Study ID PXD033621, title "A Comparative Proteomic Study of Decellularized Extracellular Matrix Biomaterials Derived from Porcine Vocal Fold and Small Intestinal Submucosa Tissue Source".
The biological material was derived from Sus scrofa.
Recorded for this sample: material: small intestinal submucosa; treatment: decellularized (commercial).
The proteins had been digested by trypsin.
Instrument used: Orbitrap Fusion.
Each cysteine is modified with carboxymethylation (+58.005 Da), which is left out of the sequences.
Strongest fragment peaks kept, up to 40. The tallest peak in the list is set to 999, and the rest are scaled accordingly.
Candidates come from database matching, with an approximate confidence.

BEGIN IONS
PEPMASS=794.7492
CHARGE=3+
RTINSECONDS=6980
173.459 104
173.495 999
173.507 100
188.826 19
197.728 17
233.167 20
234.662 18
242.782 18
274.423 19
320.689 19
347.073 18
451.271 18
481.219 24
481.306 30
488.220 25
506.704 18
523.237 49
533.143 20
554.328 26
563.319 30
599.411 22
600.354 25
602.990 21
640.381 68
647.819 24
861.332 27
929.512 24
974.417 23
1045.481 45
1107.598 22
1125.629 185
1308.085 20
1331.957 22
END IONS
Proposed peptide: DSGM[+15.9949]PSGAAAIAVLPVTLDTPLNR
Conf.: high
Modified residues: oxidation on M4; Chemical formula: C102H172N28O35S; Explained intensity: 18%; Bonds covered: 6 of 23; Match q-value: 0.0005; Order not shown by the fragments: D1-A10, V13-L14, P15-V16, T17-D19, T20-R24
Matched peaks: 600.354: y5, 929.512: y8, 1125.629: y10, 563.319: y10++, 861.332: b10, 974.417: b11, 1045.481: b12, 1107.598: y10-H2O